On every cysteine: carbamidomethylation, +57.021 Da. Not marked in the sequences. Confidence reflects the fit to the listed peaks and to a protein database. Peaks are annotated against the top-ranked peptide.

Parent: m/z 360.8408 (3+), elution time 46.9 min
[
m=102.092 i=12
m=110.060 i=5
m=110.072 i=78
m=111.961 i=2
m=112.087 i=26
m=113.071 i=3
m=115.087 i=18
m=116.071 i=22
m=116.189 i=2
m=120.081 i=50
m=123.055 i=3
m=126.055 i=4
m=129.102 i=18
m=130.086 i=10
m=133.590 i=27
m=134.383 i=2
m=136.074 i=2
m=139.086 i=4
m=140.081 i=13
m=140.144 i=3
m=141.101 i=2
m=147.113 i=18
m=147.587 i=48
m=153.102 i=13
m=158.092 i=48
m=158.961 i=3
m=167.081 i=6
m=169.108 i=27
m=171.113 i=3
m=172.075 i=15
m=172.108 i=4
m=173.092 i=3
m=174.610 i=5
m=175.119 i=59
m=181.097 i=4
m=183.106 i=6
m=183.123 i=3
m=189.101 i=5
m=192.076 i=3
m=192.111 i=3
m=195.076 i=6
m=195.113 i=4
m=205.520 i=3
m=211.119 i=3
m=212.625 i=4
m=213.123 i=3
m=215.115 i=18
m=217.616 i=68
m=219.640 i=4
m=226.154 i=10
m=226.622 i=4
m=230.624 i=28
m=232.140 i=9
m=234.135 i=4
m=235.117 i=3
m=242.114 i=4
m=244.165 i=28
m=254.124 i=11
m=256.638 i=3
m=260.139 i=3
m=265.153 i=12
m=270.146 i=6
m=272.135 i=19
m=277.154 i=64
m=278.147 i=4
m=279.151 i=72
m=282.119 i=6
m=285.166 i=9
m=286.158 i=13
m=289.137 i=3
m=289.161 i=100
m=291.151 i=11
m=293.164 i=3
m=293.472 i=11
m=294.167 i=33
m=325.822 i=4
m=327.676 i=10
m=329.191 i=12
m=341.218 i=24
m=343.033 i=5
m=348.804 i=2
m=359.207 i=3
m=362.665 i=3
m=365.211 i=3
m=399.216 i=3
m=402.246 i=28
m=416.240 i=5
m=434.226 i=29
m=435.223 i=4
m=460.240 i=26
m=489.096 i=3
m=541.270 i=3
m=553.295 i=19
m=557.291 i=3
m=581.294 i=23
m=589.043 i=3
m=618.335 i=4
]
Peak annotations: 110.072 imm(H); 112.087 imm(R-NH3); 120.081 imm(F); 147.587 b2(2+); 158.092 y1-NH3; 171.113 internal-LG; 175.119 y1; 183.106 b3(2+); 215.115 y2-NH3; 217.616 b4-H3PO4(2+); 232.140 y2; 272.135 y3-NH3; 289.161 y3; 291.151 b5-H3PO4(2+); 294.167 b2; 402.246 y4; 434.226 b4-H3PO4; 581.294 b5-H3PO4; 618.335 y6-H3PO4
Suggested sequence: HRAS(+79.97)FLGGR (prob. 99%)
Chemical formula: C43H70N17O14P; Calculated monoisotopic mass: 1079.5026 Da; Precursor mass error: -1.9 ppm; Share of listed intensity explained: 48%; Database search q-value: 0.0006; Protein match: Protein ABHD15 (ABHD15, Q6UXT9); Protein positions: 431-439; Order taken from the database: H1-R2, S4-F5

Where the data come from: The analysed material came from Homo sapiens. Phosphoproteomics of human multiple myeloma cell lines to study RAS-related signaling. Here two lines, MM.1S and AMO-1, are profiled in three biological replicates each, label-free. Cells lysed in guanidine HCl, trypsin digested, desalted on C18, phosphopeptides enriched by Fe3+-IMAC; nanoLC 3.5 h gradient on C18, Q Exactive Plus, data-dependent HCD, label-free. Protein cleavage by trypsin. Acquired on Q Exactive Plus with HCD.